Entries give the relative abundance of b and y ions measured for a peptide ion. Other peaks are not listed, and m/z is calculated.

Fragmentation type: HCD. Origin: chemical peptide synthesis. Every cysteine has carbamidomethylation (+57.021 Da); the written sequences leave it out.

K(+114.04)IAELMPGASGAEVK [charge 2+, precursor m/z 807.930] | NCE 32
Ion at 147.113, int. 8 [y_1]
Ion at 246.181, int. 6 [y_2]
Ion at 356.229, int. 10 [b_2]
Ion at 375.224, int. 4 [y_3]
Ion at 427.266, int. 9 [b_3]
Ion at 446.261, int. 4 [y_4]
Ion at 503.282, int. 7 [y_5]
Ion at 556.309, int. 5 [b_4]
Ion at 590.314, int. 11 [y_6]
Ion at 661.352, int. 5 [y_7]
Ion at 718.373, int. 8 [y_8]
Ion at 800.433, int. 11 [b_6]
Ion at 815.426, int. 100 [y_9]
Ion at 946.466, int. 29 [y_10]
Ion at 1059.550, int. 15 [y_11]
Ion at 1188.593, int. 16 [y_12]
Ion at 1259.630, int. 39 [y_13]
Ion at 1372.714, int. 4 [y_14]

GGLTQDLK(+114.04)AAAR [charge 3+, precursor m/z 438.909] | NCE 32
Ion at 115.050, int. 8 [b_2]
Ion at 175.119, int. 16 [y_1]
Ion at 228.134, int. 8 [b_3]
Ion at 246.156, int. 13 [y_2]
Ion at 315.688, int. 13 [y_5++]
Ion at 317.193, int. 33 [y_3]
Ion at 329.182, int. 7 [b_4]
Ion at 372.230, int. 5 [y_6++]
Ion at 388.230, int. 100 [y_4]
Ion at 429.743, int. 3 [y_7++]
Ion at 457.241, int. 3 [b_5]
Ion at 493.773, int. 2 [y_8++]
Ion at 535.285, int. 4 [b_10++]
Ion at 544.296, int. 9 [y_9++]
Ion at 572.267, int. 2 [b_6]
Ion at 630.368, int. 28 [y_5]
Ion at 685.352, int. 3 [b_7]
Ion at 743.452, int. 14 [y_6]
Ion at 858.479, int. 39 [y_7]
Ion at 986.538, int. 3 [y_8]

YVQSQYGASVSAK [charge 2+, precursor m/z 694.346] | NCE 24
Ion at 147.113, int. 5 [y_1]
Ion at 218.150, int. 7 [y_2]
Ion at 263.139, int. 47 [b_2]
Ion at 305.182, int. 24 [y_3]
Ion at 391.198, int. 50 [b_3]
Ion at 404.250, int. 6 [y_4]
Ion at 455.735, int. 2 [y_9++]
Ion at 478.230, int. 12 [b_4]
Ion at 491.282, int. 21 [y_5]
Ion at 562.320, int. 9 [y_6]
Ion at 563.280, int. 76 [y_11++]
Ion at 606.288, int. 18 [b_5]
Ion at 612.815, int. 10 [y_12++]
Ion at 619.341, int. 64 [y_7]
Ion at 769.352, int. 12 [b_6]
Ion at 782.404, int. 81 [y_8]
Ion at 826.373, int. 2 [b_7]
Ion at 897.410, int. 3 [b_8]
Ion at 910.463, int. 28 [y_9]
Ion at 984.442, int. 2 [b_9]
Ion at 997.495, int. 100 [y_10]
Ion at 1083.510, int. 2 [b_10]
Ion at 1125.553, int. 63 [y_11]
Ion at 1224.622, int. 3 [y_12]

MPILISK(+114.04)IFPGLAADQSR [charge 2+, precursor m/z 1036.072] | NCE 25
Ion at 175.119, int. 3 [y_1]
Ion at 262.151, int. 3 [y_2]
Ion at 342.185, int. 9 [b_3]
Ion at 390.210, int. 8 [y_3]
Ion at 455.269, int. 18 [b_4]
Ion at 505.237, int. 4 [y_4]
Ion at 568.353, int. 29 [b_5]
Ion at 576.274, int. 6 [y_5]
Ion at 647.311, int. 13 [y_6]
Ion at 655.385, int. 6 [b_6]
Ion at 752.399, int. 5 [y_13++]
Ion at 808.941, int. 8 [y_14++]
Ion at 817.416, int. 3 [y_8]
Ion at 865.483, int. 19 [y_15++]
Ion at 897.523, int. 18 [b_7]
Ion at 914.469, int. 100 [y_9]
Ion at 922.025, int. 4 [y_16++]
Ion at 970.552, int. 9 [y_17++]
Ion at 1010.607, int. 43 [b_8]
Ion at 1061.537, int. 76 [y_10]
Ion at 1157.675, int. 52 [b_9]
Ion at 1174.621, int. 37 [y_11]
Ion at 1416.759, int. 16 [y_12]
Ion at 1424.833, int. 5 [b_12]
Ion at 1495.870, int. 4 [b_13]
Ion at 1503.791, int. 37 [y_13]
Ion at 1616.875, int. 13 [y_14]

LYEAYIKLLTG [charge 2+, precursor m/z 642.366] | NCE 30
Ion at 177.087, int. 100 [y_2]
Ion at 277.155, int. 17 [b_2]
Ion at 290.171, int. 8 [y_3]
Ion at 406.197, int. 16 [b_3]
Ion at 477.234, int. 32 [b_4]
Ion at 531.350, int. 63 [y_5]
Ion at 640.298, int. 22 [b_5]
Ion at 644.434, int. 47 [y_6]
Ion at 753.382, int. 20 [b_6]
Ion at 807.497, int. 75 [y_7]
Ion at 881.477, int. 10 [b_7]
Ion at 994.561, int. 51 [b_8]
Ion at 1107.645, int. 18 [b_9]

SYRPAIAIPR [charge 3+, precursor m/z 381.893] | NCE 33
Ion at 136.589, int. 2 [y_2++]
Ion at 175.119, int. 41 [y_1]
Ion at 204.106, int. 4 [b_3++]
Ion at 251.103, int. 3 [b_2]
Ion at 272.172, int. 88 [y_2]
Ion at 288.150, int. 3 [b_5++]
Ion at 369.237, int. 1 [y_7++]
Ion at 380.211, int. 1 [b_7++]
Ion at 385.256, int. 24 [y_3]
Ion at 407.204, int. 29 [b_3]
Ion at 447.288, int. 15 [y_8++]
Ion at 456.293, int. 100 [y_4]
Ion at 504.257, int. 4 [b_4]
Ion at 528.819, int. 12 [y_9++]
Ion at 569.377, int. 9 [y_5]
Ion at 575.294, int. 81 [b_5]
Ion at 640.414, int. 3 [y_6]
Ion at 688.378, int. 21 [b_6]
Ion at 737.467, int. 7 [y_7]
Ion at 759.415, int. 18 [b_7]

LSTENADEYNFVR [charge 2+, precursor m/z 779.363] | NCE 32
Ion at 175.119, int. 26 [y_1]
Ion at 201.123, int. 13 [b_2]
Ion at 274.187, int. 14 [y_2]
Ion at 421.256, int. 13 [y_3]
Ion at 431.214, int. 4 [b_4]
Ion at 535.299, int. 22 [y_4]
Ion at 545.257, int. 2 [b_5]
Ion at 616.294, int. 3 [b_6]
Ion at 698.362, int. 45 [y_5]
Ion at 827.405, int. 57 [y_6]
Ion at 942.432, int. 100 [y_7]
Ion at 1013.469, int. 60 [y_8]
Ion at 1127.512, int. 87 [y_9]
Ion at 1256.554, int. 32 [y_10]
Ion at 1357.602, int. 18 [y_11]
Ion at 1444.634, int. 12 [y_12]

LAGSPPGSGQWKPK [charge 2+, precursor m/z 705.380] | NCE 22
Ion at 185.128, int. 5 [b_2]
Ion at 242.150, int. 1 [b_3]
Ion at 244.166, int. 11 [y_2]
Ion at 329.182, int. 15 [b_4]
Ion at 372.261, int. 2 [y_3]
Ion at 426.235, int. 4 [b_5]
Ion at 492.767, int. 1 [y_9++]
Ion at 541.293, int. 100 [y_10++]
Ion at 580.309, int. 2 [b_7]
Ion at 584.809, int. 6 [y_11++]
Ion at 613.320, int. 20 [y_12++]
Ion at 648.838, int. 7 [y_13++]
Ion at 667.341, int. 1 [b_8]
Ion at 743.420, int. 1 [y_6]
Ion at 830.452, int. 7 [y_7]
Ion at 887.473, int. 2 [y_8]
Ion at 984.526, int. 9 [y_9]
Ion at 1081.579, int. 29 [y_10]
Ion at 1166.595, int. 5 [b_12]
Ion at 1225.632, int. 3 [y_12]

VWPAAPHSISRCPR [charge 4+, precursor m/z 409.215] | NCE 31
Ion at 175.119, int. 15 [y_1]
Ion at 272.172, int. 4 [y_2]
Ion at 286.155, int. 13 [b_2]
Ion at 338.171, int. 13 [y_5++]
Ion at 370.526, int. 10 [y_9+++]
Ion at 394.205, int. 3 [y_10+++]
Ion at 394.713, int. 2 [y_6++]
Ion at 432.202, int. 2 [y_3]
Ion at 438.229, int. 17 [y_7++]
Ion at 450.235, int. 21 [y_12+++]
Ion at 506.759, int. 20 [y_8++]
Ion at 525.282, int. 2 [b_5]
Ion at 555.285, int. 96 [y_9++]
Ion at 590.804, int. 68 [y_10++]
Ion at 626.322, int. 100 [y_11++]
Ion at 674.849, int. 12 [y_12++]
Ion at 675.336, int. 11 [y_5]

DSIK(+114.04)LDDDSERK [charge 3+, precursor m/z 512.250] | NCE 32
Ion at 147.113, int. 11 [y_1]
Ion at 152.111, int. 2 [y_2++]
Ion at 203.066, int. 21 [b_2]
Ion at 260.148, int. 21 [y_4++]
Ion at 303.214, int. 11 [y_2]
Ion at 317.661, int. 14 [y_5++]
Ion at 375.175, int. 15 [y_6++]
Ion at 432.257, int. 8 [y_3]
Ion at 432.688, int. 15 [y_7++]
Ion at 489.230, int. 43 [y_8++]
Ion at 519.289, int. 27 [y_4]
Ion at 558.288, int. 6 [b_4]
Ion at 610.299, int. 100 [y_9++]
Ion at 634.315, int. 25 [y_5]
Ion at 666.841, int. 32 [y_10++]
Ion at 710.357, int. 6 [y_11++]
Ion at 749.342, int. 28 [y_6]
Ion at 864.369, int. 51 [y_7]
Ion at 977.453, int. 39 [y_8]
Ion at 1219.591, int. 2 [y_9]

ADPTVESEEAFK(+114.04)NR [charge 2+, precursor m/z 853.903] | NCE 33
Ion at 175.119, int. 9 [y_1]
Ion at 289.162, int. 9 [y_2]
Ion at 385.172, int. 7 [b_4]
Ion at 531.300, int. 13 [y_3]
Ion at 613.283, int. 6 [b_6]
Ion at 678.368, int. 18 [y_4]
Ion at 749.405, int. 27 [y_5]
Ion at 760.871, int. 13 [y_12++]
Ion at 878.448, int. 29 [y_6]
Ion at 1007.490, int. 26 [y_7]
Ion at 1094.522, int. 72 [y_8]
Ion at 1223.565, int. 100 [y_9]
Ion at 1322.634, int. 35 [y_10]
Ion at 1423.681, int. 15 [y_11]

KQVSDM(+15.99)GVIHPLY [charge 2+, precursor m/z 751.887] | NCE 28
Ion at 182.081, int. 40 [y_1]
Ion at 257.161, int. 8 [b_2]
Ion at 295.165, int. 13 [y_2]
Ion at 356.229, int. 16 [b_3]
Ion at 392.218, int. 100 [y_3]
Ion at 529.277, int. 21 [y_4]
Ion at 556.282, int. 35 [b_10++]
Ion at 558.288, int. 11 [b_5]
Ion at 604.808, int. 16 [b_11++]
Ion at 642.361, int. 5 [y_5]
Ion at 687.840, int. 5 [y_12++]
Ion at 798.451, int. 8 [y_7]
Ion at 861.413, int. 16 [b_8]
Ion at 945.486, int. 8 [y_8]
Ion at 974.498, int. 27 [b_9]
Ion at 1111.556, int. 63 [b_10]
Ion at 1147.545, int. 16 [y_10]
Ion at 1246.614, int. 19 [y_11]
Ion at 1374.672, int. 5 [y_12]